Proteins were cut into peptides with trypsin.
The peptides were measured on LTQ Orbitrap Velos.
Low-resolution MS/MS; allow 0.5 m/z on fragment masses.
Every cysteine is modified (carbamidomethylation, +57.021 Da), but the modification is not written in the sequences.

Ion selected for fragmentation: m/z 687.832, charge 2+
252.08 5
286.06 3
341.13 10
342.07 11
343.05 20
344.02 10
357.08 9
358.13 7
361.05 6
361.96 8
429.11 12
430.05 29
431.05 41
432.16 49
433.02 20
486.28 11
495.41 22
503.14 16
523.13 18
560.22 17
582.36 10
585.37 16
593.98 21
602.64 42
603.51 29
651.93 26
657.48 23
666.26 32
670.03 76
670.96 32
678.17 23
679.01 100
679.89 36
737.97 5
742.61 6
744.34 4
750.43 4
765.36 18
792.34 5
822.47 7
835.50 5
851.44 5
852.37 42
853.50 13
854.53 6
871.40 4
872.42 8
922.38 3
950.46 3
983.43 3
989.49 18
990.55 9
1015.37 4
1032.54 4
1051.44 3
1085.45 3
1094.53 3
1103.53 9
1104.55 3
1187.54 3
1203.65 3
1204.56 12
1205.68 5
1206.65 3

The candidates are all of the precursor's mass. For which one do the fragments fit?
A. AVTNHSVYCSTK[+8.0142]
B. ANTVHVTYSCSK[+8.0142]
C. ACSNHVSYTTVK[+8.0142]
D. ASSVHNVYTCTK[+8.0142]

Final answer: A, AVTNHSVYCSTK[+8.0142].

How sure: confident, 99%
Peak identities: {"343.05": "y3", "486.28": "y4-17 or y8-18^2", "495.41": "y8^2 or a5", "503.14": "y4", "523.13": "b5", "560.22": "b10^2", "593.98": "y10-18^2", "602.64": "y10^2", "666.26": "y5", "679.01": "parent-18^2", "765.36": "y6", "852.37": "y7", "853.50": "y7 M+1", "872.42": "b8", "989.49": "y8", "990.55": "y8 M+1", "1015.37": "b9-17", "1032.54": "b9", "1085.45": "y9-18", "1103.53": "y9", "1104.55": "y9 M+1", "1187.54": "y10-17", "1203.65": "b11-17", "1204.56": "y10", "1205.68": "y10 M+1"}